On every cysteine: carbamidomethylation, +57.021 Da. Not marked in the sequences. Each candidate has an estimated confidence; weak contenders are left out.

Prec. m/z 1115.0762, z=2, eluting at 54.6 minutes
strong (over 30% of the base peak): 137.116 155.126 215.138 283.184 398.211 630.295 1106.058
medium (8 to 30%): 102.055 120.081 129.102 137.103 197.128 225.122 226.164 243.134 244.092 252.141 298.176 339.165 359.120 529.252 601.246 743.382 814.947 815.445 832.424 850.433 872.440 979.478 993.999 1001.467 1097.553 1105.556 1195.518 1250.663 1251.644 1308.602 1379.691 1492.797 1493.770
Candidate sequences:
- ELNEDK[Label:13C(6)15N(2)]LEK[Label:13C(6)15N(2)]LEELTMDGAK[Label:13C(6)15N(2)]: 99%
PTMs: a heavy SILAC label on K6, a heavy SILAC label on K9 and a heavy SILAC label on K19
Elemental formula: C75[13C]18H157N17[15N]6O36S
Share of listed intensity explained: 82%
Bond coverage: 14 of 18
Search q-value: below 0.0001
Source protein: Nucleolar protein 56 (NOP56, O00567)
Protein positions: 222-240
Protein's organism: Homo sapiens
Order taken from the database: E1-L2, N3-D5, K9-L10
Explained peaks:
155.126 → y1
226.164 → y2
283.184 → y3
398.211 → y4
529.252 → y5
630.295 → y6
743.382 → y7
872.440 → y8
1001.467 → y9
1250.663 → y11
1379.691 → y12
1492.797 → y13
814.947 → y14^2
993.999 → y17^2
243.134 → b2
601.246 → b5
850.433 → b7
979.478 → b8
137.116 → y1-H2O
225.122 → b2-H2O
339.165 → b3-H2O
832.424 → b7-H2O
102.055 → a1
215.138 → a2
1106.058 → precursor-H2O^2
244.092 → int NE
252.141 → int DK[Label:13C(6)15N(2)]
359.120 → int NED
815.445 → y14^2+i

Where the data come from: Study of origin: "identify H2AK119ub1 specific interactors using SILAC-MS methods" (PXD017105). The sample under study is from Homo sapiens. Digestion of the proteins employed trypsin. Run on Q Exactive, fragmented with HCD.